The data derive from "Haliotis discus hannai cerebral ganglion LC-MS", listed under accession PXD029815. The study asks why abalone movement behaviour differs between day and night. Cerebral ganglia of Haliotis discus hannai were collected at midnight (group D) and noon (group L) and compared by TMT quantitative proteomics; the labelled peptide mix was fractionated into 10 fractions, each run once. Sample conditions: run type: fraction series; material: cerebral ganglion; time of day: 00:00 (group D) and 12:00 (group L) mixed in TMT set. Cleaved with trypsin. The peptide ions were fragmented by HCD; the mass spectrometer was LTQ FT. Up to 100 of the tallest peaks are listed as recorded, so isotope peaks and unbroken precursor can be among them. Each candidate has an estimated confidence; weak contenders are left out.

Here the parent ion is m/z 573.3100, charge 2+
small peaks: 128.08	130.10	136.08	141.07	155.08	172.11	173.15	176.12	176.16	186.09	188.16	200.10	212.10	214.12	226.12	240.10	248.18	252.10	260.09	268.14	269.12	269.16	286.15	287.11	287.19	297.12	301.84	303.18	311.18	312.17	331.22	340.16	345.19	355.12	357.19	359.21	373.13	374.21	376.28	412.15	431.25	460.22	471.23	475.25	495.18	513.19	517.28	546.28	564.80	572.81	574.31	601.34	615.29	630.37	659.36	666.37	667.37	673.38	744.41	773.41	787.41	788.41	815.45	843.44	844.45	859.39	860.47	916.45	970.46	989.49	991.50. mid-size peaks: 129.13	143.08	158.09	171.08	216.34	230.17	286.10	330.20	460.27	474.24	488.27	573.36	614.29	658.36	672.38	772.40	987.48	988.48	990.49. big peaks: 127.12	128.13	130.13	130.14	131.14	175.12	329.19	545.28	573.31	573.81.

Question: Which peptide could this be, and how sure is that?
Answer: [TMT6plex]-EDAINAQR (confident)

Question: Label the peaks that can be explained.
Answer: [(573.31, "parent^2"), (175.12, "y1"), (128.13, "tag reporter"), (130.14, "tag reporter"), (130.13, "tag reporter"), (127.12, "tag reporter"), (131.14, "tag reporter"), (573.81, "parent^2 iso1"), (545.28, "b3"), (230.17, "cleaved tag"), (474.24, "b2"), (129.13, "tag reporter"), (672.38, "y6"), (772.40, "b5"), (658.36, "b4"), (158.09, "y1-NH3"), (843.44, "b6"), (286.15, "y2-NH3"), (673.38, "y6 iso1"), (359.21, "b1"), (787.41, "y7"), (773.41, "b5 iso1"), (331.22, "a1"), (546.28, "b3 iso1"), (574.31, "parent^2 iso2"), (471.23, "y4-NH3"), (475.25, "b2 iso1"), (659.36, "b4 iso1"), (630.37, "a4"), (844.45, "b6 iso1"), (357.19, "y3-NH3"), (601.34, "y5"), (176.12, "y1 iso1"), (303.18, "y2"), (374.21, "y3"), (564.80, "parent-NH3^2"), (788.41, "y7 iso1"), (744.41, "a5"), (517.28, "a3"), (815.45, "a6")]

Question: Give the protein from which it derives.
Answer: Paramyosin (A0A286QYA2), residues 665 to 672.

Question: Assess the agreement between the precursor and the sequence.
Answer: Theoretical m/z = 573.3092, thus error = +1.3 ppm.

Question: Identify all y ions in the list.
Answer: y1, y2, y3, y5, y6 and y7.